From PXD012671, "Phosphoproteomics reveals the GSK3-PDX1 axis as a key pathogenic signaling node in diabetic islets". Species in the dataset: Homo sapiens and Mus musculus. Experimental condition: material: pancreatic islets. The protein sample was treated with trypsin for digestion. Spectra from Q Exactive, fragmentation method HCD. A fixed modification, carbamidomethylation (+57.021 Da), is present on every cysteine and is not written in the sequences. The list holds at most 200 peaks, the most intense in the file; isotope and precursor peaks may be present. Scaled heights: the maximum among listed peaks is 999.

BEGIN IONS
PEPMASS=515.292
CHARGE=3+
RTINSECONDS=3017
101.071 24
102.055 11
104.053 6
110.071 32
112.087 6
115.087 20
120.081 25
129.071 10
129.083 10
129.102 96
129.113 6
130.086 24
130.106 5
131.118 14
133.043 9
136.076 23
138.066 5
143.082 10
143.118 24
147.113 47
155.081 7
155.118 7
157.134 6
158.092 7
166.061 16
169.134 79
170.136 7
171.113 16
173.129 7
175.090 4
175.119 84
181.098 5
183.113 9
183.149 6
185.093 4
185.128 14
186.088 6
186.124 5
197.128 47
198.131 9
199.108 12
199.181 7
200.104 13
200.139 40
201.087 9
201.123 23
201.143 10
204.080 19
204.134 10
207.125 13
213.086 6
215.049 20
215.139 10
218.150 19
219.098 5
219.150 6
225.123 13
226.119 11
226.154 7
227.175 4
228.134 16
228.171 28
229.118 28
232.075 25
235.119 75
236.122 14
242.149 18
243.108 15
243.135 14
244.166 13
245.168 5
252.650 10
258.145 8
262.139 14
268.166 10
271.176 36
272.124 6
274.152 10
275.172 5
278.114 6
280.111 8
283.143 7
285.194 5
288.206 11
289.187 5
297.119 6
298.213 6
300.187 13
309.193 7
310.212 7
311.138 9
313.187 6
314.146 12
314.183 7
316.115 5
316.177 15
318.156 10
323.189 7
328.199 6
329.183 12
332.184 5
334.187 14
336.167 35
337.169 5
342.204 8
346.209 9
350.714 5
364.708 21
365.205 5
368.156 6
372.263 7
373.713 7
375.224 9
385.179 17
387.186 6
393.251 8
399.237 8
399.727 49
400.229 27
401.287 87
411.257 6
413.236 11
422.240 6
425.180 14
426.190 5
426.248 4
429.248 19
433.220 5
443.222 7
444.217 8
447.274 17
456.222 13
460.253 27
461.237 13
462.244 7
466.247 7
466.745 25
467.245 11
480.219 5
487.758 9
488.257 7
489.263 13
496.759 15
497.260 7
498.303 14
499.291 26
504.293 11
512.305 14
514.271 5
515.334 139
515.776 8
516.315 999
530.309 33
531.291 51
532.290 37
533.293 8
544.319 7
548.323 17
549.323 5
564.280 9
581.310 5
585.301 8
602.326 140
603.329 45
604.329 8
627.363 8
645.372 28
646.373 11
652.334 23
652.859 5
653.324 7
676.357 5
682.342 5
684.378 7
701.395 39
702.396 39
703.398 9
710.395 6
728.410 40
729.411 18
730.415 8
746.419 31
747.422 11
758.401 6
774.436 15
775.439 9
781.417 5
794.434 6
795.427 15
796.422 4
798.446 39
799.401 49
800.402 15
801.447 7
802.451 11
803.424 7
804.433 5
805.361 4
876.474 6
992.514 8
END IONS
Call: TPHPVLTPVAANQAK
Probability: 0.99
Modified residues: none
Theoretical neutral mass: 1542.8518 Da
Share of listed intensity explained: 29%
Backbone bonds with an ion: 12 of 14
Source protein: Nuclear pore complex protein Nup214 (NUP214, P35658)
Protein's organism: Homo sapiens
Observed mass: 1542.854 Da
Identified fragments:
ion	m/z
Q immonium	101.071
H immonium	110.071
y1-H2O+	129.102
y1-NH3+	130.086
y1-H2O+ 13C	130.106
y1+	147.113
a2+	171.113
b2-H2O+	181.098
b2+	199.108
y2-H2O+	200.139
y2-NH3+	201.123
y2-H2O+ 13C	201.143
y2+	218.150
internal-VAA	242.149
internal-PVA	268.166
internal-PVL	310.212
internal-ANQ	314.146
b6-H2O++	314.183
b3-H2O+	318.156
b6++	323.189
y3-H2O+	328.199
y3-NH3+	329.183
internal-HPV	334.187
b3+	336.167
b3+ 13C	337.169
y3+	346.209
b7-H2O++	364.708
b7++	373.713
y8++	399.727
y8++ 13C	400.229
internal-PVLT	411.257
b8-H2O++	413.236
b8++	422.240
b4+	433.220
y4-NH3+	443.222
internal-HPVL	447.274
y4+	460.253
y5+	531.291
y5+ 13C	532.290
y5+ 13C2	533.293
y6-NH3+	585.301
y6+	602.326
y6+ 13C	603.329
y6+ 13C2	604.329
b6-H2O+	627.363
b6+	645.372
b6+ 13C	646.373
y7+	701.395
b7-H2O+	728.410
b7-H2O+ 13C	729.411
b7-H2O+ 13C2	730.415
b7+	746.419
b7+ 13C	747.422
y8-NH3+	781.417
y8+	798.446
Probably mixed in: ACFYNLDK, charge 2, m/z 515.74; its peaks: b2+ 232.075, y2+ 262.139, y3+ 375.224, y4+ 489.263, y5+ 652.334, y6+ 799.401